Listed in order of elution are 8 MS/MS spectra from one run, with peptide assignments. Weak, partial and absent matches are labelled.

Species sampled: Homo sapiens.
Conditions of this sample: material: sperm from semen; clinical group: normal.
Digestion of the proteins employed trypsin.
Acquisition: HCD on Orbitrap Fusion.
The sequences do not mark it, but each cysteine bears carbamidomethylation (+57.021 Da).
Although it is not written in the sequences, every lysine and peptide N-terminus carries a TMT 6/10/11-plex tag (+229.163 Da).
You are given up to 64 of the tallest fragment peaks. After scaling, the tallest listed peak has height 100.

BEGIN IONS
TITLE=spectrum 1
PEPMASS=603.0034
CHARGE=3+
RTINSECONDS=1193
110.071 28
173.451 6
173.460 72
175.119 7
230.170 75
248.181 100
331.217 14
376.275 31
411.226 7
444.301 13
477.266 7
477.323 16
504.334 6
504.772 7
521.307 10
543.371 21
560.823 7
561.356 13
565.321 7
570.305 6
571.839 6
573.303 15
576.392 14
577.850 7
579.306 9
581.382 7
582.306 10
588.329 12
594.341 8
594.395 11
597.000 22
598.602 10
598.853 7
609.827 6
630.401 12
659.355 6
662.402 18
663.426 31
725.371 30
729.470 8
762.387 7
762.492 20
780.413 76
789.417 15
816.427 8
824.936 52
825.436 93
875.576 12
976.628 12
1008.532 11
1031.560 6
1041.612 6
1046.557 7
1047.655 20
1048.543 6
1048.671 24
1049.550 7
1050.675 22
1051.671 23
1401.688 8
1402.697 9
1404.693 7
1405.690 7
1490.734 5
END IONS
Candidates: no confident match
Part of the spectrum fits: TLVSVTK, 2+, precursor 603.40. Ions: y1 376.275, b2 444.301, y2 477.323, b3 543.371, y3 576.392, b4 630.401, y4 663.426, b5 729.470, y5 762.492, y6 875.576

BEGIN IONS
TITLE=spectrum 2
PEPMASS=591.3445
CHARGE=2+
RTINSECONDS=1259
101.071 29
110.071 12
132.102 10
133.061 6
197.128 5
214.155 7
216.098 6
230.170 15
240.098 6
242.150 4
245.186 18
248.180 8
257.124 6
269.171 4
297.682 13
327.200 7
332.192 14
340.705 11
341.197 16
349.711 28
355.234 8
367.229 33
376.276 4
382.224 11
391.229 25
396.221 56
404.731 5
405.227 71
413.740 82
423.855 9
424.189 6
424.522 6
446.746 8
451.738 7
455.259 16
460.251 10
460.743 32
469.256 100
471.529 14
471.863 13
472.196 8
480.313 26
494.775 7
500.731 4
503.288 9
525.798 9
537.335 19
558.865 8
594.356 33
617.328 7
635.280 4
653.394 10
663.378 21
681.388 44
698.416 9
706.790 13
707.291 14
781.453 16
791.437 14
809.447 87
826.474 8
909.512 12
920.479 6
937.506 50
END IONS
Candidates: unidentified

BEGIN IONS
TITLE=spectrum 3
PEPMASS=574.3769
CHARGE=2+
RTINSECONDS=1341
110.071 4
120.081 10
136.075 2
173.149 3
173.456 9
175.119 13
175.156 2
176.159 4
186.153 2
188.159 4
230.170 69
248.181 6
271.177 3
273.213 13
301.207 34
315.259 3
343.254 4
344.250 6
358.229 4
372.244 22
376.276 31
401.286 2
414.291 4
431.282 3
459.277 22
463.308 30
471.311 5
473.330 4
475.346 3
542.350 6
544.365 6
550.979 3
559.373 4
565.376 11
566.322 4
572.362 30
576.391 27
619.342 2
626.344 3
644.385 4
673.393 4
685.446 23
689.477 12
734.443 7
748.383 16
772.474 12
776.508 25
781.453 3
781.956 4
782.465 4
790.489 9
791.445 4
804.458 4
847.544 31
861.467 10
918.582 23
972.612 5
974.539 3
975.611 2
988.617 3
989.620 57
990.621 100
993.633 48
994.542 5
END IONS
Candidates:
#1 AASLLSK 90%
Formula: C46[13C]8H96N10[15N]2O14 | Precursor error: +1.3 ppm | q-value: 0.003 | Order not shown by the fragments: none
Peak labels:
230.170 tag ion
301.207 b1
847.544 y6
376.276 y1
463.308 y2
572.362 b4
576.391 y3
776.508 y5
685.446 b5
459.277 b3
372.244 b2
273.213 a1
689.477 y4
772.474 b6
565.376 precursor-H2O²⁺
344.250 a2
544.365 a4
431.282 a3
Probably co-isolated: ALGAMVK, 2+, precursor 574.37. Ions: b2 414.291, b3 471.311, y2 475.346, b4 542.350, b5 673.393, y5 734.443

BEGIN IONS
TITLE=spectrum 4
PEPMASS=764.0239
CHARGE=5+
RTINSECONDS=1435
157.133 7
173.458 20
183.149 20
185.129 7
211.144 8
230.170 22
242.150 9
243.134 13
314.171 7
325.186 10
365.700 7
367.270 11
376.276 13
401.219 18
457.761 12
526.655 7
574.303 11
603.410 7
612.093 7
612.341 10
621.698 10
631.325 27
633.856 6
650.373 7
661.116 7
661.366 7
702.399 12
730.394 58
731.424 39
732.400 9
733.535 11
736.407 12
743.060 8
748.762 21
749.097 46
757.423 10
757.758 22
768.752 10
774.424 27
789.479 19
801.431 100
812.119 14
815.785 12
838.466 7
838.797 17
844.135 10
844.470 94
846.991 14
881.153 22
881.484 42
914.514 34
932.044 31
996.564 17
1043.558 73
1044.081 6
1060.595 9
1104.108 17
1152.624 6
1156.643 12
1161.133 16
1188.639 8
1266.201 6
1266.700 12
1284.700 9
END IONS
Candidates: no reliable match

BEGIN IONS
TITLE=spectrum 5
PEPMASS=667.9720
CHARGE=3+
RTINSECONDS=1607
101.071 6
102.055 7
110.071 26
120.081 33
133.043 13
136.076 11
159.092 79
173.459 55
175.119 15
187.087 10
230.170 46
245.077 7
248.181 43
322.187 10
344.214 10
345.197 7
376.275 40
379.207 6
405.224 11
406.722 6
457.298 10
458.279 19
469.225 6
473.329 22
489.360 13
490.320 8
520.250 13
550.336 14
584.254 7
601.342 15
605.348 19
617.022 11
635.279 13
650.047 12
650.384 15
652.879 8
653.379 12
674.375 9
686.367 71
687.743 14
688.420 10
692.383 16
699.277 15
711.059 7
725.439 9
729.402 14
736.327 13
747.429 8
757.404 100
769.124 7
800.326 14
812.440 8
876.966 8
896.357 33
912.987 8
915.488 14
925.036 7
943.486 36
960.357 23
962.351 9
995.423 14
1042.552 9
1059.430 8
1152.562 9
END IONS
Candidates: unknown

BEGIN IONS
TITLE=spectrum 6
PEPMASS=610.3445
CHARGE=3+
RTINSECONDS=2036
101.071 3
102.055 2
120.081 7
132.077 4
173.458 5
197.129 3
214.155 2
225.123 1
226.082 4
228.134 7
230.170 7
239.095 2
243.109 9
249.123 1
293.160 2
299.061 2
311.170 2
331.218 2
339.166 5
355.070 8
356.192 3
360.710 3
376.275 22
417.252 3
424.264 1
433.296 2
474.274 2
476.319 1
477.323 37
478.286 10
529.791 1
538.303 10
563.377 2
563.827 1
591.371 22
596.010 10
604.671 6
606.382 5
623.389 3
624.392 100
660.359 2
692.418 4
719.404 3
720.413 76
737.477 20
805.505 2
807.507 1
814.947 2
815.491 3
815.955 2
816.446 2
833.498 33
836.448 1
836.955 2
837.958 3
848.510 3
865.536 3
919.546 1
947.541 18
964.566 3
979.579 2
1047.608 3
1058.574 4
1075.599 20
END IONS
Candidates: none found

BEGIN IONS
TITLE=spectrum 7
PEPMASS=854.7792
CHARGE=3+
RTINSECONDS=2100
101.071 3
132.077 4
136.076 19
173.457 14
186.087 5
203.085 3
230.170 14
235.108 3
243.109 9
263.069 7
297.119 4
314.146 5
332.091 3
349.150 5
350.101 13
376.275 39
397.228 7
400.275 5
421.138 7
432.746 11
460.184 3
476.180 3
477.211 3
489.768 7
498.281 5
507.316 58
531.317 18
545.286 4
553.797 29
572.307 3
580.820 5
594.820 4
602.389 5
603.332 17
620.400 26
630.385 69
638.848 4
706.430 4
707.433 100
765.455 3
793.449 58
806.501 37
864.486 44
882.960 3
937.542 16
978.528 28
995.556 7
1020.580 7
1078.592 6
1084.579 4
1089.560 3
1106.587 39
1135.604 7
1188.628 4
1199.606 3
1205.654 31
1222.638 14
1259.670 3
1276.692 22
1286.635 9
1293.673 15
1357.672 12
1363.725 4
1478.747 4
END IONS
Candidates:
#1 GLMVYANQVASDM[Oxidation]MVSLMK 95%
Formula: C105[13C]8H190N24[15N]2O32S4 | Precursor error: +1.0 ppm | Order not shown by the fragments: G1-L2
Peak labels:
707.433 y4
630.385 b4
507.316 y2
793.449 b5
864.486 b6
376.275 y1
1106.587 b8
806.501 y5
1205.654 b9
978.528 b7
620.400 y3
1276.692 b10
136.076 imm(Y)
531.317 b3
937.542 y6
1293.673 y10-CH4SO
1222.638 y9-CH4SO
230.170 tag ion
350.101 SDM[Oxidation] internal
1357.672 y10
243.109 NQ internal
1286.635 y9
263.069 DM[Oxidation] internal
421.138 ASDM[Oxidation] internal
1020.580 y7-CH4SO
1135.604 y8-CH4SO
1078.592 a8
400.275 b2
314.146 ANQ internal
602.389 y3-H2O
186.087 AN internal
349.150 YAN internal
1478.747 b12
1363.725 b11
1188.628 b9-NH3
1084.579 y7
765.455 a5
1199.606 y8
332.091 SDM[Oxidation]-H2O internal
235.108 YA internal
101.071 imm(Q)
477.211 YANQ internal
1089.560 b8-NH3
1259.670 b10-NH3

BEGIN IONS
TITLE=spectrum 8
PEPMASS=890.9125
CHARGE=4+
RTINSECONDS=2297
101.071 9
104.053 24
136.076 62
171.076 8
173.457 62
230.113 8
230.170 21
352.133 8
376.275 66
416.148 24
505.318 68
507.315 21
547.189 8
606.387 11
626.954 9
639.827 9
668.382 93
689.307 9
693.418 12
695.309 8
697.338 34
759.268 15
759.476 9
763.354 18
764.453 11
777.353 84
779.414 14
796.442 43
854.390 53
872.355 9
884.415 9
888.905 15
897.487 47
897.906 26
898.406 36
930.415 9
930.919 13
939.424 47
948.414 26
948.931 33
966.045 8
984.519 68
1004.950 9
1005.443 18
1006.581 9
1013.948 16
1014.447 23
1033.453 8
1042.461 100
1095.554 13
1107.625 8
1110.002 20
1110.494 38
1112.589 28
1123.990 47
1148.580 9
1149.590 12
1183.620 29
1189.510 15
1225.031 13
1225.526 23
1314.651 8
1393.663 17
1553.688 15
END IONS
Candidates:
#1 GKDTCEEDCPGSTMGYMAQSTQYEK 99%
Formula: C139[13C]12H237N34[15N]3O53S4 | Precursor error: +0.7 ppm | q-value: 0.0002 | Order not shown by the fragments: G1-D3, T4-E6, P10-G11, T13-M14
Peak labels:
1042.461 b15²⁺
668.382 y3
777.353 b9²⁺
984.519 y6
505.318 y2
376.275 y1
136.076 imm(Y)
854.390 b11²⁺
897.487 y5
939.424 b13-H2O²⁺
1123.990 b16²⁺
796.442 y4
898.406 b12²⁺ isotope
697.338 b8²⁺
1183.620 y8
897.906 b12²⁺
104.053 imm(M)
1225.526 b18²⁺ isotope
1014.447 b14²⁺ isotope
230.170 tag ion
1005.443 b14-NH3²⁺
1393.663 b8
1013.948 b14²⁺
888.905 b12-H2O²⁺
1189.510 b17²⁺
1553.688 b9
779.414 y4-NH3
1095.554 y7-NH3
1225.031 b18²⁺
1149.590 b6
639.827 b7²⁺
1004.950 b14-H2O²⁺
101.071 imm(Q)
759.476 b3
1314.651 y9
1033.453 b15-H2O²⁺
230.113 TQ internal
352.133 MGY internal